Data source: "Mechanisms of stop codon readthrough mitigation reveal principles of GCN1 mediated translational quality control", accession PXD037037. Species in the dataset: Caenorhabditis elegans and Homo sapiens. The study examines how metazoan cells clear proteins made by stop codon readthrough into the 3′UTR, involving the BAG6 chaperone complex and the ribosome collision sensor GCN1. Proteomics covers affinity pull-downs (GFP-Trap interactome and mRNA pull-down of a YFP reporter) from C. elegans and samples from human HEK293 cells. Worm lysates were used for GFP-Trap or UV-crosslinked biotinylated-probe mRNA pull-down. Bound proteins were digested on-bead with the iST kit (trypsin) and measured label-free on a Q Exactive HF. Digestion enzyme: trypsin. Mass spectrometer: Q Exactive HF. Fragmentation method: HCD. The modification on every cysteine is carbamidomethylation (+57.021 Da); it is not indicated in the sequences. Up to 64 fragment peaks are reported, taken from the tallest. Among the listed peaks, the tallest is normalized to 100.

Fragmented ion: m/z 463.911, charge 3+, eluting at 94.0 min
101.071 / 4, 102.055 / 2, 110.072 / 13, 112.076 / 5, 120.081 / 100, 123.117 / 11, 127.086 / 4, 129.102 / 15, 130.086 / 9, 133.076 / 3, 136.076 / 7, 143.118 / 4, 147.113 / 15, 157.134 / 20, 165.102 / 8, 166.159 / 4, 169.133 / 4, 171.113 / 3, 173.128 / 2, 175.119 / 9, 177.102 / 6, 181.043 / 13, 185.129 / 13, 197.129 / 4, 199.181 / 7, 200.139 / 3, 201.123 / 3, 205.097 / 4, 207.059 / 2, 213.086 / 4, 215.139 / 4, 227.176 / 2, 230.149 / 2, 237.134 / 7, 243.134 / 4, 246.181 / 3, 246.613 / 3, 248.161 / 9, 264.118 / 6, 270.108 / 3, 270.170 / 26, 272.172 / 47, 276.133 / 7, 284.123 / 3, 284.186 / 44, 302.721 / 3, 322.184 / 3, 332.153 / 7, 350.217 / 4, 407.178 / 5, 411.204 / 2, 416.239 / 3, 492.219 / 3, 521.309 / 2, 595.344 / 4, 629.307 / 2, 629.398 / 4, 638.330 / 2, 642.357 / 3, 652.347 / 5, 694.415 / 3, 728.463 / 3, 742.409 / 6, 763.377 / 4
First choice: FGPDAAHVFTVTK - 0.99
Molecular formula: C65H96N16O18
Share of listed intensity explained: 36%
From protein: Beta,beta-carotene 9',10'-oxygenase (bcmo-2, Q9TXT9)
Taxon: Caenorhabditis elegans
Measured neutral mass: 1388.711 Da
Matched peaks: 110.072 [immonium H]; 120.081 [immonium F]; 129.102 [y1-H2O+]; 130.086 [y1-NH3+]; 147.113 [y1+]; 177.102 [a2+]; 205.097 [b2+]; 230.149 [y2-H2O+]; 248.161 [y2+]; 270.108 [GPD internal]; 284.123 [PDA internal]; 416.239 [y7++]; 492.219 [PDAAH internal]; 595.344 [y5+]; 694.415 [y6+]